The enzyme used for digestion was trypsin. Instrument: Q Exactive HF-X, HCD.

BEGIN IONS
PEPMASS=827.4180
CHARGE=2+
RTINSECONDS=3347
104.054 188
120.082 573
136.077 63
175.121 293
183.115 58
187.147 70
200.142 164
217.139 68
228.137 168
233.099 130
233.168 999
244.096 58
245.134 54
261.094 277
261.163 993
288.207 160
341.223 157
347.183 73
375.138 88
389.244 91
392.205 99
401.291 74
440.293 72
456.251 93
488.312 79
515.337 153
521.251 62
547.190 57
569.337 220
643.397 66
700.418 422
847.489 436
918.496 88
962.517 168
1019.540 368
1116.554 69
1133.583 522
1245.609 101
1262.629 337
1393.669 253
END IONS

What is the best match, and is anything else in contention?
FLMENGDFGQNLIR
Conf.: confident, 99%

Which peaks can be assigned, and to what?
175.121  y1
288.207  y2
401.291  y3
515.337  y4
643.397  y5
700.418  y6
847.489  y7
962.517  y8
1019.540  y9
1133.583  y10
1262.629  y11
1393.669  y12
261.163  b2
392.205  b3
521.251  b4
1116.554  y10-17
1245.609  y11-17
233.168  a2
200.142  internal NL-28
217.139  internal LM-28
228.137  internal NL
233.099  internal ME-28
244.096  internal EN
245.134  internal LM
261.094  internal ME
341.223  internal NLI
375.138  internal MEN
104.054  imm(M)
120.082  imm(F)